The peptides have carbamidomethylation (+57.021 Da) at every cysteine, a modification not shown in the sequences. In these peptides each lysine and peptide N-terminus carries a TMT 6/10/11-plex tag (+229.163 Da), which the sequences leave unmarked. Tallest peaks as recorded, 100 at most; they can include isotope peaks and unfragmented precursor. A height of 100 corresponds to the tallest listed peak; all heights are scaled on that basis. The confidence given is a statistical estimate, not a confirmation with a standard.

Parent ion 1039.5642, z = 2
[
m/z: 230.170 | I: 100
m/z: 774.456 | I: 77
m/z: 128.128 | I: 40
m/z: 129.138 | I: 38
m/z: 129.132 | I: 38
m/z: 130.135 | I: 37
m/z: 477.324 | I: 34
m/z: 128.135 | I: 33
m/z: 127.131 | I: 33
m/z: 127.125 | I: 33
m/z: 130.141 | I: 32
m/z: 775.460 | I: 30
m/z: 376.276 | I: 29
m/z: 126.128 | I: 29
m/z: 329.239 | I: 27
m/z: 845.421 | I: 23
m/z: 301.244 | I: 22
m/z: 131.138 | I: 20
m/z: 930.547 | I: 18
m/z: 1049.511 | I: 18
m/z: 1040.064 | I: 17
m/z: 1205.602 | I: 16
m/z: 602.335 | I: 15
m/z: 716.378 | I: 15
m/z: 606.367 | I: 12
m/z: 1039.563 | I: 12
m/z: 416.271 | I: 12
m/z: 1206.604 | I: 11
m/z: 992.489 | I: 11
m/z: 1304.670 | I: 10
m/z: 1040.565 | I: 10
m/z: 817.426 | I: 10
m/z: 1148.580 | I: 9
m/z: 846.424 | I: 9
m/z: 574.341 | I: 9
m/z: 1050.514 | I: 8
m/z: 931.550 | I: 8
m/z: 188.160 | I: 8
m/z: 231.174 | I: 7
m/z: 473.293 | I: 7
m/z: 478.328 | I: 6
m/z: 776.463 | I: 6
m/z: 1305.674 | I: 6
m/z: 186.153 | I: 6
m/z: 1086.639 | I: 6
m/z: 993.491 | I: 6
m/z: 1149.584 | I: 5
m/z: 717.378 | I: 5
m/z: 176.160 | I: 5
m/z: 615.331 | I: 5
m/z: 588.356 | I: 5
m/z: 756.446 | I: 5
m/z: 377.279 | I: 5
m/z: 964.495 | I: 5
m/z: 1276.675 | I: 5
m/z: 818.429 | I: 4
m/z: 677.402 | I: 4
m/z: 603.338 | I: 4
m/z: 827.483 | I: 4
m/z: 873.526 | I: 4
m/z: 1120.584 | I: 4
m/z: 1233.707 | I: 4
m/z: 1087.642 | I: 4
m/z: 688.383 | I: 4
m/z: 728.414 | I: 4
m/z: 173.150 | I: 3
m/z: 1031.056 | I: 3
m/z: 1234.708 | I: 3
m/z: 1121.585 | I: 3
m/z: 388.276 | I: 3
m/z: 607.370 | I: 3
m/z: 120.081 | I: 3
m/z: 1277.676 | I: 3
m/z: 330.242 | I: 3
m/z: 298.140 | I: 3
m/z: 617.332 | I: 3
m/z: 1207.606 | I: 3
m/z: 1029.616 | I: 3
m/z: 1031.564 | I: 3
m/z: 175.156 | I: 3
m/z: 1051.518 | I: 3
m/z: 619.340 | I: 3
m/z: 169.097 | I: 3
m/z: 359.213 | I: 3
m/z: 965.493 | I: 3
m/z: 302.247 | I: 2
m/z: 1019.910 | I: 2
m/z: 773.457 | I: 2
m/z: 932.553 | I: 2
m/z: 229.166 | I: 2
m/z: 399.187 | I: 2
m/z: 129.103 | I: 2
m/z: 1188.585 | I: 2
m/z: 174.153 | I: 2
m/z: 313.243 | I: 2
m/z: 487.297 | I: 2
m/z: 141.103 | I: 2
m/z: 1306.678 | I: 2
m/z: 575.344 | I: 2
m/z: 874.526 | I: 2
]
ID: VSGENEFGVGVPAETK (prob. 0.99)
Modifications: only the fixed ones
Molecular formula: C86[13C]8H150N20[15N]2O30
Calculated mass: 2077.1097 Da
Cleavages seen: 15 of 15
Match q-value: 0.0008
Taxon: Mus musculus
Order taken from the database: none
Assigned peaks:
376.276 y1
477.324 y2
606.367 y3
677.402 y4
774.456 y5
873.526 y6
930.547 y7
1029.616 y8
1086.639 y9
1233.707 y10
329.239 b1
416.271 b2
473.293 b3
602.335 b4
716.378 b5
845.421 b6
992.489 b7
1049.511 b8
1148.580 b9
1205.602 b10
1304.670 b11
588.356 y3-H2O
756.446 y5-H2O
1188.585 b10-NH3
301.244 a1
388.276 a2
574.341 a4
688.383 a5
817.426 a6
964.495 a7
1120.584 a9
1276.675 a11
1031.056 precursor-NH3^2
1039.563 precursor^2
141.103 int(PA-CO)
169.097 int(PA)
298.140 int(PAE)
399.187 int(PAET)
120.081 Imm-F
230.170 cleaved tag
126.128 tag reporter
127.125 tag reporter
127.131 tag reporter
128.128 tag reporter
128.135 tag reporter
129.132 tag reporter
129.138 tag reporter
130.135 tag reporter
130.141 tag reporter
131.138 tag reporter
231.174 cleaved tag+i
302.247 a1+i
330.242 b1+i
377.279 y1+i
478.328 y2+i
575.344 a4+i
603.338 b4+i
607.370 y3+i
717.378 b5+i
775.460 y5+i
776.463 y5+2i
818.429 a6+i
846.424 b6+i
874.526 y6+i
931.550 y7+i
932.553 y7+2i
965.493 a7+i
993.491 b7+i
1031.564 precursor-NH3^2+i
1040.064 precursor^2+i
1040.565 precursor^2+2i
1050.514 b8+i
1051.518 b8+2i
1087.642 y9+i
1121.585 a9+i
1149.584 b9+i
1206.604 b10+i
1207.606 b10+2i
1234.708 y10+i
1277.676 a11+i
1305.674 b11+i
1306.678 b11+2i

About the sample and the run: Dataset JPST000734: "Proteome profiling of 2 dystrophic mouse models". Source species: Mus musculus. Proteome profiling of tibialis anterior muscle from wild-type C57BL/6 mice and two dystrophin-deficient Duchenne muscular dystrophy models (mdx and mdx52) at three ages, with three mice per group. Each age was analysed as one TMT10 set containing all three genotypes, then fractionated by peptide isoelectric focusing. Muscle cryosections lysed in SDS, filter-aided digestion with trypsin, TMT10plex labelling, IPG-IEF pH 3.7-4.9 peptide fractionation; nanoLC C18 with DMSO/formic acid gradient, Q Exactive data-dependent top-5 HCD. Conditions of this sample: strain: C57BL/6 background; material: tibialis anterior muscle; health: mixed: healthy and Duchenne muscular dystrophy models; time: 16 weeks of age; multiplexed genotypes: wild type, mdx, mdx52 (3 mice each); fraction: IEF fraction 36. The peptides come from proteins digested with trypsin. Note that the data were acquired on Q Exactive with HCD fragmentation.